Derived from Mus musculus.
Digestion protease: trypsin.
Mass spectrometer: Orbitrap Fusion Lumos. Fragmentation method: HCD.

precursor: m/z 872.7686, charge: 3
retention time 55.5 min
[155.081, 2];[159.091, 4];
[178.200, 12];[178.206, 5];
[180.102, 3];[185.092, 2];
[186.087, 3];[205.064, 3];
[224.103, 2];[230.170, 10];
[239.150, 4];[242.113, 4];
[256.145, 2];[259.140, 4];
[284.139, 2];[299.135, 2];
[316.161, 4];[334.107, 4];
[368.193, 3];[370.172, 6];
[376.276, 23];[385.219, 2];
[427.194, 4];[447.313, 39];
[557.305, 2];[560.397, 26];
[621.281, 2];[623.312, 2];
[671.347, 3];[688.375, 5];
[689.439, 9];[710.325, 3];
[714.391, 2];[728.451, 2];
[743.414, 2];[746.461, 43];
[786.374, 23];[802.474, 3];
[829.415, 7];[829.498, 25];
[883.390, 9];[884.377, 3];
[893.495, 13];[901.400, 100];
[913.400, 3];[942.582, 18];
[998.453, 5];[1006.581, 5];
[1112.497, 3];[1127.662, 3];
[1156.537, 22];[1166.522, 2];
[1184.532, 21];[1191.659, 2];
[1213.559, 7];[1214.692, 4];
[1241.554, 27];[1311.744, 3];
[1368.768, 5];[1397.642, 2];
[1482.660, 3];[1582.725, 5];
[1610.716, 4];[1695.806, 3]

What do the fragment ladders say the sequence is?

The precursor at m/z 872.7686 with charge 3+ has a neutral mass of 2615.284 Da.

y ions in order from the C-terminus, measured from water plus a proton (19.018):
y1 376.276: +357.258 = K(+229.16)
y2 447.313: +71.037 = A
y3 560.397: +113.084 = L/I
y4 689.439: +129.042 = E
y5 746.461: +57.022 = G
y6 893.495: +147.034 = M(+15.99)
y7 1006.581: +113.086 = L/I
y9 1191.659: +185.078 = a gap, perhaps A + N, or G + Q
Whole peptide (MH+) minus the last y ion: 1424.63 = a gap, left open

b ions, from the N-terminus, starting at a proton (1.007):
b? 385.219: +384.212 = a gap, left open
b? 557.305: +172.086 = a gap, perhaps A + T
b? 671.347: +114.042 = N
b? 786.374: +115.027 = D
b? 901.400: +115.026 = D
b? 998.453: +97.053 = P
b? 1184.532: +186.079 = W
b? 1241.554: +57.022 = G
b? 1482.660: +241.106 = a gap, left open
b? 1610.716: +128.056 = Q

Between the cleavages of b 1241.554 and y 1191.659, by the precursor mass: 184.09 = a gap, perhaps P + S
Between the cleavages of b 1482.660 and y 1191.659, by the precursor mass: 57.02 = G

The steps fix <384.212><172.086>NDDPWG<184.09>GQLM(ox)GELAK(tmt), where a mass stands for residues that they leave open. Any L could be I.

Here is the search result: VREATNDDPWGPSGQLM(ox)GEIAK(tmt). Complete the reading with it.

VRE weighs 384.212, for the gap of 384.212.
AT weighs 172.085, for the gap of 172.086.
PS weighs 184.085, for the gap of 184.09.
Its calculated mass is 2615.285 Da, and the precursor gives 2615.284.

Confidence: 99%
Fragment annotation: 901.400 is b8, 746.461 is y5, 447.313 is y2, 1241.554 is b11, 560.397 is y3, 829.498 is y6-CH4SO, 376.276 is y1, 786.374 is b7, 1156.537 is a10, 1184.532 is b10, 942.582 is y7-CH4SO, 893.495 is y6, 230.170 is whole tag, 689.439 is y4, 883.390 is b8-H2O, 1213.559 is a11, 370.172 is int. PSGQ, 1582.725 is a15, 1006.581 is y7, 998.453 is b9, 688.375 is y11^2, 1368.768 is y12-CH4SO, 159.091 is imm. W, 239.150 is b2-NH3, 1610.716 is b15, 334.107 is int. M(ox)GE, 1214.692 is y10-CH4SO, 242.113 is int. GPS, 884.377 is b8-NH3, 671.347 is b6, 1311.744 is y11-CH4SO, 1127.662 is y9-CH4SO, 205.064 is int. M(ox)G, 186.087 is int. GQ, 1482.660 is b14, 1112.497 is b21-NH3^2, 368.193 is b3-NH3, 728.451 is y5-H2O, 185.092 is int. PS, 621.281 is b11^2, 155.081 is int. GP, 224.103 is int. GPS-H2O, 557.305 is b5, 1166.522 is b10-H2O, 284.139 is int. PW, 385.219 is b3, 256.145 is int. PW-CO, 1191.659 is y9, 299.135 is int. GPSG